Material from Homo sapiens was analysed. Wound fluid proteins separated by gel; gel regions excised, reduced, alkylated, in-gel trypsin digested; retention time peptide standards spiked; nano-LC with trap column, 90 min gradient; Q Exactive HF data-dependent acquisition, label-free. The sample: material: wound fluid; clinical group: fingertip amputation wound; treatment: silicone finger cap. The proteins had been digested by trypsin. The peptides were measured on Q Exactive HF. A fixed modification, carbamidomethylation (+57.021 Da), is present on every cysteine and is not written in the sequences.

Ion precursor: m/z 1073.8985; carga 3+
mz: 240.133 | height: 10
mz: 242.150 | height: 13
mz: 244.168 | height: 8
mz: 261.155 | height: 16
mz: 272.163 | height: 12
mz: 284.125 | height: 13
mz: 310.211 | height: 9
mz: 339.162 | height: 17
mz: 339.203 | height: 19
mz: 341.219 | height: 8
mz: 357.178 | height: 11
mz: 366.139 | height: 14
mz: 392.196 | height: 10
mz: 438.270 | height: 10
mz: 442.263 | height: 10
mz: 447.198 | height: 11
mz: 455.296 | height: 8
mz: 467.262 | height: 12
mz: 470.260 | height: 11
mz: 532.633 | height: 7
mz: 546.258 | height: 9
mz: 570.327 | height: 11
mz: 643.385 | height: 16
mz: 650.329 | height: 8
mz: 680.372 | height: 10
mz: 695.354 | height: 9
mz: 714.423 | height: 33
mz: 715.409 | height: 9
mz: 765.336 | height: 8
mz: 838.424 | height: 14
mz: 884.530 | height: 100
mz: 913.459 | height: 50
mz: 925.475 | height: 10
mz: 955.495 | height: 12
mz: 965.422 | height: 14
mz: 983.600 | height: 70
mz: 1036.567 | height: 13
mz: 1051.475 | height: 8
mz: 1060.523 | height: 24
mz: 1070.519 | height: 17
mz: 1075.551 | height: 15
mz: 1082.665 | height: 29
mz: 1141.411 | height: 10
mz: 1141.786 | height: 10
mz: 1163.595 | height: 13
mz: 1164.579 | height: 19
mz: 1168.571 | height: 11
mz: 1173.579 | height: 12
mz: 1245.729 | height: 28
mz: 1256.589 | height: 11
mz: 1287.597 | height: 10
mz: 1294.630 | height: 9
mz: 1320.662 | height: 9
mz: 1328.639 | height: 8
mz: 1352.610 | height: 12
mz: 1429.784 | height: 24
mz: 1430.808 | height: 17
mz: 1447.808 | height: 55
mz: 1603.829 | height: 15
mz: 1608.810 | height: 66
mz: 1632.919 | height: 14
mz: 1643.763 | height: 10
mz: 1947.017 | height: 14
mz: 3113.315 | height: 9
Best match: VPLQQNFQDNQFQGKW[Oxidation]YVVGLAGNAILR (about even)
Peak assignments:
643.385 → y6
714.423 → y7
884.530 → y9
983.600 → y10
1082.665 → y11
1245.729 → y12
1447.808 → y13
1632.919 → y15
310.211 → b3
438.270 → b4
680.372 → b6
955.495 → b8
1070.519 → b9
1168.571 → b19^2
455.296 → y4-17
242.150 → int. LQ
339.203 → int. PLQ
341.219 → int. VGLA
467.262 → int. PLQQ